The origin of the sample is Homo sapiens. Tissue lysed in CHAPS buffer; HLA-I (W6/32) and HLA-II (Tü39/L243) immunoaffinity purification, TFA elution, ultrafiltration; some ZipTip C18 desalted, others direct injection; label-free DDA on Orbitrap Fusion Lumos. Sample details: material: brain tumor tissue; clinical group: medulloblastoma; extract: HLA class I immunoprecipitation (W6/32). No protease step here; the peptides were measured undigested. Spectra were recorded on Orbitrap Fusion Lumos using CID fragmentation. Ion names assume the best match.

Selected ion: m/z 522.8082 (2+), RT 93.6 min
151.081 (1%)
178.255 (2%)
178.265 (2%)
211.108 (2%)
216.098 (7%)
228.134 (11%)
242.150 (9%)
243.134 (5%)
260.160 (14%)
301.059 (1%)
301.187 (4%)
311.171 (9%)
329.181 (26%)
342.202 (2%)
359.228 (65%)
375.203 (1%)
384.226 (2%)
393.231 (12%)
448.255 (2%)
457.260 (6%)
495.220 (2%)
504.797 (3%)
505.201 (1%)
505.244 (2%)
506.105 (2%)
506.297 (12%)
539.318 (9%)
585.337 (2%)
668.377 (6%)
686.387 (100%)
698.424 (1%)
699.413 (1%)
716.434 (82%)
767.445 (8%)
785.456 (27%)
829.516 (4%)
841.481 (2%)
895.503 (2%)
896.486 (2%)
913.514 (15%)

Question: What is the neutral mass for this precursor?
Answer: 1043.602 Da, where the mass equals 2 times (m/z − 1.00728).

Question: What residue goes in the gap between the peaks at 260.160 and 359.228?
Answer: Taking the difference yields 99.068, in agreement with valine (V), residue mass 99.068.

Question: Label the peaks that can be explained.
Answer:
| m/z | ion |
|---|---|
| 260.160 | y2 +QL |
| 359.228 | y3 +V |
| 506.297 | y4 +F |
| 716.434 | y6 +PL |
| 829.516 | y7 +I |
| 216.098 | b2 +NT |
| 329.181 | b3 +I |
| 539.318 | b5 +PL |
| 686.387 | b6 +F |
| 785.456 | b7 +V |
| 913.514 | b8 +Q |
| 242.150 | y2-18 |
| 243.134 | y2-17 |
| 342.202 | y3-17 |
| 699.413 | y6-17 |
| 311.171 | b3-18 |
| 668.377 | b6-18 |
| 767.445 | b7-18 |
| 895.503 | b8-18 |
| 896.486 | b8-17 |
| 301.187 | a3 |
| 228.134 | int VQ |
| 375.203 | int FVQ |
| 585.337 | int PLFVQ |

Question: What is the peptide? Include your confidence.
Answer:
  NTIPLFVQL, 99%